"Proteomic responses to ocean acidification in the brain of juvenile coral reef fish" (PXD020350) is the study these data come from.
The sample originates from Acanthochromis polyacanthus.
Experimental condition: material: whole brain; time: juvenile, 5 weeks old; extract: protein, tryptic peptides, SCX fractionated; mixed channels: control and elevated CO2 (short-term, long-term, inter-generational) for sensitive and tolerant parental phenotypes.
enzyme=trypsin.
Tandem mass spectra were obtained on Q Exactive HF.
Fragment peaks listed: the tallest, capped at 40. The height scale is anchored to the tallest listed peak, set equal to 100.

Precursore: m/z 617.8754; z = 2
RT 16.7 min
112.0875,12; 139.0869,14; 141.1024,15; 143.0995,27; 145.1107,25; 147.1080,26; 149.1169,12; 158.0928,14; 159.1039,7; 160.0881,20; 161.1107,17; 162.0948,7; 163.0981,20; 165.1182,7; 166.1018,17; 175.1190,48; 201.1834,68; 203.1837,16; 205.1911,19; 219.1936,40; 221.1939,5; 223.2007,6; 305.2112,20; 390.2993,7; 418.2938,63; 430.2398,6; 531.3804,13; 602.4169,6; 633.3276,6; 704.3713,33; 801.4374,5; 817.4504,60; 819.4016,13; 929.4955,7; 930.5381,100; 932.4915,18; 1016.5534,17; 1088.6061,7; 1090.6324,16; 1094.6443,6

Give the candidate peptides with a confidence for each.
(itraq8)-LIAAQTGTR (0.99)

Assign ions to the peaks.
imm. R-NH3 (112.09); y1-NH3 (158.09); y1 (175.12); tag ion (305.21); a1 (390.30); b1 (418.29); b2 (531.38); b3 (602.42); y6 (633.33); y7 (704.37); y8 (817.45)

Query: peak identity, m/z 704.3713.
That's y7 at m/z 704.3713, in other words the last 7 residues (AAQTGTR), charge 1+.

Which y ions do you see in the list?
y1, y6, y7 and y8.

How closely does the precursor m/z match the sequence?
Error +1.2 ppm vs. calculated m/z 617.8747.